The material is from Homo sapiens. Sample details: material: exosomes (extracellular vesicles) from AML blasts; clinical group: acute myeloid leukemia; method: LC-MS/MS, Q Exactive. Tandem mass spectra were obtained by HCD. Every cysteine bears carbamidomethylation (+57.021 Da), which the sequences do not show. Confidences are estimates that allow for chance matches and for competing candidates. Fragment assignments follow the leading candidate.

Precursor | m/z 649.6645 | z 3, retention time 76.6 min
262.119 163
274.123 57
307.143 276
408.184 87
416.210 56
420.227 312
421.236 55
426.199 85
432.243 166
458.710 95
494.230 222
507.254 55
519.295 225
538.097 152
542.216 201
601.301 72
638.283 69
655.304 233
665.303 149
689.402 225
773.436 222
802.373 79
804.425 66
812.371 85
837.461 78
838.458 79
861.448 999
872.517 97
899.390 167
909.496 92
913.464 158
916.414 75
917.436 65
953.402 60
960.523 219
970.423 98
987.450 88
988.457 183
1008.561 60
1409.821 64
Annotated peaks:
| m/z | ion |
|---|---|
| 307.14 | y2 |
| 420.23 | y3 |
| 519.30 | y4 |
| 689.40 | y6 |
| 804.43 | y7 |
| 861.45 | y8 |
| 960.52 | y9 |
| 542.22 | b5 |
| 655.30 | b6 |
| 802.37 | b7 |
| 916.41 | b8 |
| 987.45 | b9 |
| 638.28 | b6-NH3 |
| 899.39 | b8-NH3 |
| 970.42 | b9-NH3 |
| 262.12 | internal FN |
| 274.12 | internal LC |
Peptide: PNTNDLFNAVGDGIVLCK 0.99
Modifications: only the fixed ones
Molecular formula: C84H135N23O28S
Error: +7.6 ppm
Organism: Homo sapiens
Precursor neutral mass: 1945.972 Da
Stretches of unproven order: P1-D5, G13-I14, C17-K18